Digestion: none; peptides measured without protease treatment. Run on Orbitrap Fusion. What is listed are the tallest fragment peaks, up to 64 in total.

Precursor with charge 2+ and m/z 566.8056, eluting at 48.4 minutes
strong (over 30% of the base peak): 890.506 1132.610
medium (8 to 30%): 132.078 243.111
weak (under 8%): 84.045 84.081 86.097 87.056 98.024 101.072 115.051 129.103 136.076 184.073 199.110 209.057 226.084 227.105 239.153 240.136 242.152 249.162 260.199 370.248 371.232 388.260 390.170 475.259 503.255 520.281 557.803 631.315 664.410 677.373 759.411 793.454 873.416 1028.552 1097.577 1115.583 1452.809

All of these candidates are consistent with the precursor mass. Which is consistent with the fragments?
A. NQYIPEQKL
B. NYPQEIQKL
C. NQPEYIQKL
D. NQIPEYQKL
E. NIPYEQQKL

Option C. Count the b and y ions that match: 5 for A, 3 for B, 7 for C, 5 for D and 3 for E.

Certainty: 0.99
Peak assignments:
84.045 → Imm-E-H2O
84.081 → Imm-K-NH3
86.097 → Imm-L/I
87.056 → a1+
101.072 → Imm-Q
136.076 → Imm-Y
226.084 → b2-NH3+
243.111 → b2+
260.199 → y2+
370.248 → y3-H2O+
371.232 → y3-NH3+
388.260 → y3+
390.170 → internal-PEY
503.255 → internal-PEYI
557.803 → p-H2O++
631.315 → internal-PEYIQ
664.410 → y5+
759.411 → internal-PEYIQK
793.454 → y6+
873.416 → b7+
890.506 → y7+
1132.610 → p+